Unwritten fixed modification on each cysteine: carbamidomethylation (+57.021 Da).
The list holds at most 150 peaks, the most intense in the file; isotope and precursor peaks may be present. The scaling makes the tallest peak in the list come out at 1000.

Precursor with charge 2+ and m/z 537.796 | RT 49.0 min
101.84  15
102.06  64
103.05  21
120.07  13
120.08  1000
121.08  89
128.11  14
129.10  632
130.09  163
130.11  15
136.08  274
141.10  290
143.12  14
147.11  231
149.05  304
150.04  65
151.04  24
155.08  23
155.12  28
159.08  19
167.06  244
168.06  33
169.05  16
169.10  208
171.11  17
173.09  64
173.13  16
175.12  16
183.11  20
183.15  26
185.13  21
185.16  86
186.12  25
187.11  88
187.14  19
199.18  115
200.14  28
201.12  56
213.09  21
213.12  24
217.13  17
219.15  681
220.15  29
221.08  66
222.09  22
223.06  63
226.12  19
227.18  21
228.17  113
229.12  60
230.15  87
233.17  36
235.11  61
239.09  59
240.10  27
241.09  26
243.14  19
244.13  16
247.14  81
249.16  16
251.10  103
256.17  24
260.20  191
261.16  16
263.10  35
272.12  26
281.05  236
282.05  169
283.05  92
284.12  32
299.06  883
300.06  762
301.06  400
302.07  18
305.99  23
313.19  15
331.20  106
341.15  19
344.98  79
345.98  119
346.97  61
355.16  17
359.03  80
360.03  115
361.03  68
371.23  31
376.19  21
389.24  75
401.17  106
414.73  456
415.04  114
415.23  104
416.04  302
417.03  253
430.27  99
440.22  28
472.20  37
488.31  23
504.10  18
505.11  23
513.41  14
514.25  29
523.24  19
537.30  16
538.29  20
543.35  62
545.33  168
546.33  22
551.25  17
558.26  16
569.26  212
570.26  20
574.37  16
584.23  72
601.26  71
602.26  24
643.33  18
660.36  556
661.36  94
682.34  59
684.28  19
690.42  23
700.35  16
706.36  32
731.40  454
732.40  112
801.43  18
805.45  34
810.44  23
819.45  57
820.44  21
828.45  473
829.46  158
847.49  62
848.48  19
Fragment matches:
y1 147.11
y2 260.20
y3 389.24
y4 488.31
y5 545.33
y6 660.36
y7 731.40
y8 828.45
y8^2 414.73
b2 247.14
y1-H2O 129.10
y1-NH3 130.09
y3-H2O 371.23
y6-NH3 643.33
y8-H2O 810.44
a2 219.15
int. DGV 272.12
int. PAD 284.12
int. PADG 341.15
int. DGVE 401.17
int. PADGV 440.22
int. PADGVE 569.26
Imm-E 102.06
Imm-F 120.08
Imm-F isotope 121.08
y1-H2O isotope 130.11
a2 isotope 220.15
y8^2 isotope 415.23
y5 isotope 546.33
int. PADGVE isotope 570.26
y6 isotope 661.36
y7 isotope 732.40
y8 isotope 829.46
Ranked matches:
#1 FVPADGVEIK (99%)
Mods: none; Explained intensity: 44%; Bonds covered: 8 of 9; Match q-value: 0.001; Protein match: Stage IV sporulation protein A (spoIVA, Q182W3); Species: Clostridioides difficile; Precursor neutral mass: 1073.577 Da; Stretches of unproven order: F1-V2

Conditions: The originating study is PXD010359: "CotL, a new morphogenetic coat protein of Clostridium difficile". Species of origin: Clostridioides difficile 630. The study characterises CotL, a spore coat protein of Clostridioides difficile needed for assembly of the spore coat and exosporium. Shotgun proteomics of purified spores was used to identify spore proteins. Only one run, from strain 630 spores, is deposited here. Recorded for this sample: strain: 630; material: spores; extract: total spore proteins, urea 8 M. Peptides were produced with trypsin as the protease. Which instrument and fragmentation? Q Exactive HF and HCD.